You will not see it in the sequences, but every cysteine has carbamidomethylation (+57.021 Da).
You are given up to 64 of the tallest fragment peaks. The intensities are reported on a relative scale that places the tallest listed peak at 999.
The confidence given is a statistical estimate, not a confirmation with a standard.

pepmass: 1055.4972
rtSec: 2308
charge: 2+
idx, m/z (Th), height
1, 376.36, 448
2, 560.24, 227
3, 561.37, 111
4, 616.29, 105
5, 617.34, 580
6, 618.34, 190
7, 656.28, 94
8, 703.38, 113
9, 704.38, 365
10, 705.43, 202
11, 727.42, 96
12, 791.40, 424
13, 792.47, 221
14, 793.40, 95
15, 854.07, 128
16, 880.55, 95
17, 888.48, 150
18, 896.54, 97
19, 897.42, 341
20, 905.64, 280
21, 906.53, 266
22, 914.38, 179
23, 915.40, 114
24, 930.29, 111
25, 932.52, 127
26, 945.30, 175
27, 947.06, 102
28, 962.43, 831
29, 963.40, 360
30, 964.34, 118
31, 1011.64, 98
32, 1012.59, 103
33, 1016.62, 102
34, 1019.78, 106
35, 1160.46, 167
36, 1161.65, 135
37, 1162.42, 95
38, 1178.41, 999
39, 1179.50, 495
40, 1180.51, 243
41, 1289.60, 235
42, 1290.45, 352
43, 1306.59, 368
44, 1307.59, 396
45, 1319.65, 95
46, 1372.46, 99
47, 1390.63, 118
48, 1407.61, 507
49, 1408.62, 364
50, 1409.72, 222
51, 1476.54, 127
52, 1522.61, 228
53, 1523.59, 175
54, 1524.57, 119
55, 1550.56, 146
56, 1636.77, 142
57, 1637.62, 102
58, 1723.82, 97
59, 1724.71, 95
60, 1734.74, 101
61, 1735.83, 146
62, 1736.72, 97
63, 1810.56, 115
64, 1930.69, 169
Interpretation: LSVSSNDTQESGNSSGPSPGAK[+4.0251]
Confidence in the match: near certain, 99%
Modified residues: a SILAC label on K22
Precursor error: +1.8 ppm
Matched intensity: 66%
Bonds covered: 12 of 21
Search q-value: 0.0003
Source protein: Brefeldin A-inhibited guanine nucleotide-exchange protein 1 (ARFGEF1, Q9Y6D6)
Observed mass: 2108.980 Da
Stretches of unproven order: L1-S4, E10-S11, G12-N13, P17-S18, P19-K22
Peak labels: [(376.36, "y4"), (560.24, "y6 or a6"), (617.34, "y7"), (618.34, "y7 13C"), (703.38, "b7"), (704.38, "y8"), (705.43, "y8 13C"), (791.40, "y9"), (792.47, "y9 13C"), (888.48, "y10-NH3"), (914.38, "b9-H2O"), (932.52, "b9"), (962.43, "y11"), (963.40, "y11 13C"), (1160.46, "y13-H2O"), (1161.65, "y13-H2O 13C"), (1178.41, "y13"), (1179.50, "y13 13C"), (1289.60, "y14-NH3"), (1306.59, "y14"), (1319.65, "b13"), (1390.63, "y15-NH3"), (1407.61, "y15"), (1408.62, "y15 13C"), (1476.54, "b15-NH3"), (1522.61, "y16"), (1523.59, "y16 13C"), (1550.56, "b16"), (1636.77, "y17"), (1637.62, "y17 13C"), (1723.82, "y18"), (1724.71, "y18 13C"), (1734.74, "b18")]

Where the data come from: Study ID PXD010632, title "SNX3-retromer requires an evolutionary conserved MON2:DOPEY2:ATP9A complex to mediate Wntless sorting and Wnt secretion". Source species: Homo sapiens. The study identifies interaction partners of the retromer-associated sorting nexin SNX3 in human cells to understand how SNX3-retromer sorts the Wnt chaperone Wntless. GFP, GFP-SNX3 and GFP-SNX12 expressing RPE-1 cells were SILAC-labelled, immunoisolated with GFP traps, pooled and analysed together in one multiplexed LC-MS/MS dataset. Conditions of this sample: strain: RPE-1; material: cell lysate; extract: GFP nanotrap immunoprecipitation; silac channels: GFP (light), GFP-SNX3 (medium), GFP-SNX12 (heavy). The protease here was trypsin. Fragmentation: CID; instrument: LTQ Orbitrap Velos. Fragment masses are of low resolution, good to about 0.5 m/z.